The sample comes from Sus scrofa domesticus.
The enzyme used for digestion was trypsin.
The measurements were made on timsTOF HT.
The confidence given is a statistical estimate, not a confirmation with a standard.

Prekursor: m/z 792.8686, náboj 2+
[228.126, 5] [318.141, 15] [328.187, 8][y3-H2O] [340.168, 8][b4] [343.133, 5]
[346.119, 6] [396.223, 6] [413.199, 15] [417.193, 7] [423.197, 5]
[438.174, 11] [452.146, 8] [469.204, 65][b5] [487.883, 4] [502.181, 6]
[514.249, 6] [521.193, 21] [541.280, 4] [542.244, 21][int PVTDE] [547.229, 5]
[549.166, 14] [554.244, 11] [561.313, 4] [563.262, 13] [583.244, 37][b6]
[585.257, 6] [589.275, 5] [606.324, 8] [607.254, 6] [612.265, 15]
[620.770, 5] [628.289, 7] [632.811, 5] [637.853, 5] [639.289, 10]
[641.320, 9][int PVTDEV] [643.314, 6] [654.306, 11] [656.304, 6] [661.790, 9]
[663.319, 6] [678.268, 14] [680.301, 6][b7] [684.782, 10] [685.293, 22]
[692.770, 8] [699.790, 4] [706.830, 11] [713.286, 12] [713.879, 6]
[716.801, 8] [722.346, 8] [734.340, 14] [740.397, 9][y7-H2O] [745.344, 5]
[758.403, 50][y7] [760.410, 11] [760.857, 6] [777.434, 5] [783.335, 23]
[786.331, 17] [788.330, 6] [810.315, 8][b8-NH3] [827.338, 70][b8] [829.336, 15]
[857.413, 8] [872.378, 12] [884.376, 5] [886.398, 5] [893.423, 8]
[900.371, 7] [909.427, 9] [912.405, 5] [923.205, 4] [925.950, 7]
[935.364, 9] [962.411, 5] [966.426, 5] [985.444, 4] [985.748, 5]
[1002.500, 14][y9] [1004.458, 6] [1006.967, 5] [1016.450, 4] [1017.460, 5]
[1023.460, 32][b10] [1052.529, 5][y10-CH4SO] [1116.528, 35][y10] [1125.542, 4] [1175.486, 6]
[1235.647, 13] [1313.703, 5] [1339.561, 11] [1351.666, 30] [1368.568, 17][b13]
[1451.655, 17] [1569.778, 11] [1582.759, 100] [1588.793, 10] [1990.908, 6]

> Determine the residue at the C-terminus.
V, valine.

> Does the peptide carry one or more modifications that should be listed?
Affirmative: oxidation on M8.

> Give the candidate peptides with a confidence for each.
GGPQENPM[Oxidation]PVTDEVV (confidence 95%)

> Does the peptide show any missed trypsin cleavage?
Zero missed sites.